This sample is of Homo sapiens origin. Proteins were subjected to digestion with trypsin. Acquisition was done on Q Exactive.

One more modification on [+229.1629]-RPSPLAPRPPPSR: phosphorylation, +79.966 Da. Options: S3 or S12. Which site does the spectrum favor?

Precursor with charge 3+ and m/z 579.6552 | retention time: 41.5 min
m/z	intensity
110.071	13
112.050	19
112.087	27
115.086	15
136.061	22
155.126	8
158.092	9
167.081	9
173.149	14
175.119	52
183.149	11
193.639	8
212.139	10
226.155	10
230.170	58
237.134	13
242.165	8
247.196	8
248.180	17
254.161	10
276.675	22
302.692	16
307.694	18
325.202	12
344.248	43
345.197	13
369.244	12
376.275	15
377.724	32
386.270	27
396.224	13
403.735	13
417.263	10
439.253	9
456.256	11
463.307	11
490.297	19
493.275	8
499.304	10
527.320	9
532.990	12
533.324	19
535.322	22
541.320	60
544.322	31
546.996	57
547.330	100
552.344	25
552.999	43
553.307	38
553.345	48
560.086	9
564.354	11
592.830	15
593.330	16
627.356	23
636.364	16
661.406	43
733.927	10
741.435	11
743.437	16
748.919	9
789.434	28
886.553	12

The site is S3, that is, [+229.1629]-RPS[+79.9663]PLAPRPPPSR. Fits S3, not S12: y7++ at 403.735, y5 at 553.307 and b8++ at 592.830.

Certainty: high
Assigned peaks:
m/z 112.087: Imm-R-NH3
m/z 158.092: y1-NH3
m/z 175.119: y1
m/z 193.639: b1++
m/z 230.170: intact tag
m/z 242.165: b2++
m/z 276.675: b3-H3PO4++
m/z 325.202: b4-H3PO4++
m/z 386.270: b1
m/z 403.735: y7++
m/z 417.263: b6-H3PO4++
m/z 439.253: y8++
m/z 456.256: y4
m/z 544.322: y10++
m/z 546.996: precursor-H3PO4+++
m/z 547.330: precursor-H3PO4+++ isotope
m/z 552.344: b3-H3PO4
m/z 553.307: y5
m/z 592.830: b8++
m/z 593.330: b8++ isotope
m/z 627.356: y12-H3PO4++
m/z 789.434: y7-NH3